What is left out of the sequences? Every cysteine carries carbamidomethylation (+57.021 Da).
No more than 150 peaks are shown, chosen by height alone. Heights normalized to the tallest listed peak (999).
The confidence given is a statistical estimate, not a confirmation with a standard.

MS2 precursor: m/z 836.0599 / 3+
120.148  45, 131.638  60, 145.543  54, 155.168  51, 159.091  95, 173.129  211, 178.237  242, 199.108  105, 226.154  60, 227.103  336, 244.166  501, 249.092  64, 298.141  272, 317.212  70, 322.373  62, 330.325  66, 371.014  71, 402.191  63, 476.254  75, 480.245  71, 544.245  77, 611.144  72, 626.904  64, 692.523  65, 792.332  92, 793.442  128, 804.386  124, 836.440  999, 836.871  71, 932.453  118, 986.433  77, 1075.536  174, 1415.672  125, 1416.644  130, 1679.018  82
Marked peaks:
244.166  y2+ +PK
476.254  y4+ +TM
804.386  y7+ +NDV
932.453  y8+ +Q
1415.672  y12+
226.154  y2-H2O+
480.245  b5-H2O+
173.129  a2+
298.141  int. PEA
544.245  int. PEAVM[+15.9949]
159.091  W immonium
Peptide candidates: {"SLPEAVM[+15.9949]TM[+15.9949]VPEAWQNDVTMPK": "uncertain"}

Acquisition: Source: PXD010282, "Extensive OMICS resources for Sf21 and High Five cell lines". Organisms in this study: Spodoptera frugiperda and Trichoplusia ni. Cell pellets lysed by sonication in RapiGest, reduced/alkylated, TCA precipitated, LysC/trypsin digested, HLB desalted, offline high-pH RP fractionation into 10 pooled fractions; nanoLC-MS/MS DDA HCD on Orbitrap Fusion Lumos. Conditions of this sample: strain: High Five; material: cells; extract: tryptic peptides, high pH reversed-phase prefractionated; method: MaxQuant Andromeda peak list, HCD FTMS. Protease for the digest: trypsin. Multiply charged fragments may be listed at their singly charged m/z, since the data were charge-deconvoluted.